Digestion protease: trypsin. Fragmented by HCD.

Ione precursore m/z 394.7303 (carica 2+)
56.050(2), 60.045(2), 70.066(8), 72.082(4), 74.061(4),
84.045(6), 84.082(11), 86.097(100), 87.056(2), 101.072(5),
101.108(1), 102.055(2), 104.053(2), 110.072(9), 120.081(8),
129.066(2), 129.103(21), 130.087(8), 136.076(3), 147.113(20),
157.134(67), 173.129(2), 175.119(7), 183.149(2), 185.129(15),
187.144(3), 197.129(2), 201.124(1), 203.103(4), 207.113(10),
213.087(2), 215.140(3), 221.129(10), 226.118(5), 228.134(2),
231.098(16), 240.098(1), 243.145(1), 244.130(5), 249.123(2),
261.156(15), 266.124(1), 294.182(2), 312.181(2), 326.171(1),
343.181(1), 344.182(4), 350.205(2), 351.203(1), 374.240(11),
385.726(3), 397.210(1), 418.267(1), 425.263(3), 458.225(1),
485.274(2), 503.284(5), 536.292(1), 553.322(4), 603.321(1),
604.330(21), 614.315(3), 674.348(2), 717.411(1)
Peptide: ALTELNK
Confidence: confident
Also possible: none
Formula: C34H61N9O12; Error: +2.6 ppm; Matched intensity: 77%; Observed mass: 787.446 Da
Explained peaks:
56.050(2) <?>, 60.045(2) <?>, 70.066(8) <?>, 72.082(4) <?>, 74.061(4) <imm T>,
84.045(6) <imm E-H2O>, 84.082(11) <imm K-NH3>, 86.097(100) <imm L/I>, 87.056(2) <imm N>, 101.072(5) <?>,
101.108(1) <imm K>, 102.055(2) <imm E>, 104.053(2) <?>, 110.072(9) <?>, 120.081(8) <?>,
129.066(2) <?>, 129.103(21) <y1-H2O>, 130.087(8) <y1-NH3>, 136.076(3) <?>, 147.113(20) <y1>,
157.134(67) <a2>, 173.129(2) <?>, 175.119(7) <?>, 183.149(2) <?>, 185.129(15) <b2>,
187.144(3) <int LT-CO>, 197.129(2) <int LT-H2O>, 201.124(1) <?>, 203.103(4) <int TE-CO>, 207.113(10) <?>,
213.087(2) <int TE-H2O>, 215.140(3) <int LT>, 221.129(10) <?>, 226.118(5) <?>, 228.134(2) <int LN>,
231.098(16) <int TE>, 240.098(1) <?>, 243.145(1) <y2-H2O>, 244.130(5) <y2-NH3>, 249.123(2) <?>,
261.156(15) <y2>, 266.124(1) <?>, 294.182(2) <?>, 312.181(2) <?>, 326.171(1) <int LTE-H2O>,
343.181(1) <?>, 344.182(4) <int LTE>, 350.205(2) <y6-H2O^2>, 351.203(1) <?>, 374.240(11) <y3>,
385.726(3) <p-H2O^2>, 397.210(1) <b4-H2O>, 418.267(1) <?>, 425.263(3) <?>, 458.225(1) <int TELN>,
485.274(2) <y4-H2O>, 503.284(5) <y4>, 536.292(1) <?>, 553.322(4) <?>, 603.321(1) <?>,
604.330(21) <y5>, 614.315(3) <?>, 674.348(2) <?>, 717.411(1) <y6>